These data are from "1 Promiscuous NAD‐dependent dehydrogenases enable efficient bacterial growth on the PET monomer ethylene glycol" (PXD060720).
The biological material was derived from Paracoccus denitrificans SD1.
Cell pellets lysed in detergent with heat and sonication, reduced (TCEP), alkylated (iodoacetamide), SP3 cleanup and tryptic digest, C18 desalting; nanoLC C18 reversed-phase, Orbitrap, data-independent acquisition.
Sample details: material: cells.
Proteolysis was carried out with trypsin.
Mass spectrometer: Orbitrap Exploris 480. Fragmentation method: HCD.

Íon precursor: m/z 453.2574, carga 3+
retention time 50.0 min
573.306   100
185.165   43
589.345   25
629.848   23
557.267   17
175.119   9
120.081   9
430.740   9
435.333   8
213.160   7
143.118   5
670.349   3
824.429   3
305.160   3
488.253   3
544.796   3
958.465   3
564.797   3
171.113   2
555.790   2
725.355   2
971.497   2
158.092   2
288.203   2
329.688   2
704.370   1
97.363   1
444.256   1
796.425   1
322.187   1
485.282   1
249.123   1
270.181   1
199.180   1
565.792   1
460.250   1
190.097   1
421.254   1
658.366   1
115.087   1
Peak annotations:
y1 +R	175.12
y2 +F	322.19
y3 +V	421.25
y5 +PA	589.35
y6 +D	704.37
y7^2+ +R	430.74
y8^2+ +D	488.25
y9^2+ +I	544.80
y10^2+ +G	573.31
y11^2+ +I	629.85
b2 +VI	213.16
b3 +G	270.18
y1-NH3	158.09
y2-NH3	305.16
y8-NH3	958.47
y10-NH3^2+	564.80
b9-H2O^2+	460.25
a2	185.17
int. IG-CO	143.12
int. IG	171.11
imm F	120.08
Sequences that fit: {"VIGIDRDPAVFR": "high"}
Monoisotopic mass: 1356.7514 Da | Share of listed intensity explained: 83% | Cleavages seen: 10 of 11 | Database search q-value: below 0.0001 | Source protein: Ribosomal RNA small subunit methyltransferase H (rsmH, A1AZK1) | Position in protein: 47-58 | Organism: Paracoccus denitrificans | Observed mass: 1356.750 Da | Order taken from the database: P8-A9